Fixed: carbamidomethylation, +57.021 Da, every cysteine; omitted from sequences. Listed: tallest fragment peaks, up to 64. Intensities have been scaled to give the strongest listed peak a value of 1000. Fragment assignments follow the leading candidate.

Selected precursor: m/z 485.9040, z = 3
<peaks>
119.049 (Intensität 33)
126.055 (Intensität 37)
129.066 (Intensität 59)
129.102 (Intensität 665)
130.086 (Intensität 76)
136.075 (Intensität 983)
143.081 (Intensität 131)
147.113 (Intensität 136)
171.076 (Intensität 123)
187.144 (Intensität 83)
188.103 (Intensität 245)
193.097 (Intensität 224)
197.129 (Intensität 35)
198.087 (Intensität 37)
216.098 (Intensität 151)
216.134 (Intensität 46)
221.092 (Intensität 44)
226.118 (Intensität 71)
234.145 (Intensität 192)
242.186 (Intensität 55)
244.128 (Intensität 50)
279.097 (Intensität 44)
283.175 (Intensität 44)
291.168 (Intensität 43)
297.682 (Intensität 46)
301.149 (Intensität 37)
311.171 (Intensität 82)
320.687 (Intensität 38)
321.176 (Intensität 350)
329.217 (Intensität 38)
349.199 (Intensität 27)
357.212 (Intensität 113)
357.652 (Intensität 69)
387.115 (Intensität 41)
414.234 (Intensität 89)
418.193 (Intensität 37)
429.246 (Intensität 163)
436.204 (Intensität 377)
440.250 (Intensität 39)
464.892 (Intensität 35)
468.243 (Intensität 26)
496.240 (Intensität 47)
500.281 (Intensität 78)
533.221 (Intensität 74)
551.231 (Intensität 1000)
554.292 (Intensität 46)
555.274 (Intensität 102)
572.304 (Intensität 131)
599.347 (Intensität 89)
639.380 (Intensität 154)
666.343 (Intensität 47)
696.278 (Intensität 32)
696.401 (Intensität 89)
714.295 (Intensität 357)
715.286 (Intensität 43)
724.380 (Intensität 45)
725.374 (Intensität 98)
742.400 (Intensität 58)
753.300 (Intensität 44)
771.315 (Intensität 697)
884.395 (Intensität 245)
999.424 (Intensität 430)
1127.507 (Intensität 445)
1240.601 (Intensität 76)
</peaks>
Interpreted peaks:
- 147.113: y1 +K
- 234.145: y2 +S
- 321.176: y3 +S
- 436.204: y4 +D
- 551.231: y5 +D
- 714.295: y6 +Y
- 357.652: y6++
- 771.315: y7 +G
- 884.395: y8 +I
- 999.424: y9 +D
- 1240.601: y11 +IK
- 216.098: b2 +NT
- 572.304: b5 +IKD
- 129.102: y1-H2O
- 130.086: y1-NH3
- 216.134: y2-H2O
- 418.193: y4-H2O
- 533.221: y5-H2O
- 696.278: y6-H2O
- 753.300: y7-H2O
- 198.087: b2-H2O
- 311.171: b3-H2O
- 440.250: b4-NH3
- 554.292: b5-H2O
- 555.274: b5-NH3
- 188.103: a2
- 193.097: int GY-CO
- 221.092: int GY
- 242.186: int IK
- 244.128: int KD
- 279.097: int YD
- 357.212: int IKD
- 414.234: int KDIG
- 136.075: imm Y
Ranked matches: {"NTIKDIGYDDSSK": "99%"}
Modified residues: none; Elemental formula: C61H98N16O25; Bond coverage: 10 of 12; Source protein: S-adenosylmethionine synthase (SMACR_04316, A0A8S8ZY57); Position in protein: 84-96; Species: Sordaria macrospora; Order not fixed by the main ion series: N1-T2, I3-K4

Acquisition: organism=Sordaria macrospora. Conditions of this sample: strain: R19027 (wild type); genotype: wild type; genome: PRJNA391581; material: mycelium; time: 7 days; medium: BMM liquid medium; method: trypsin digestion, pH 8. Peptides were generated by digestion with trypsin.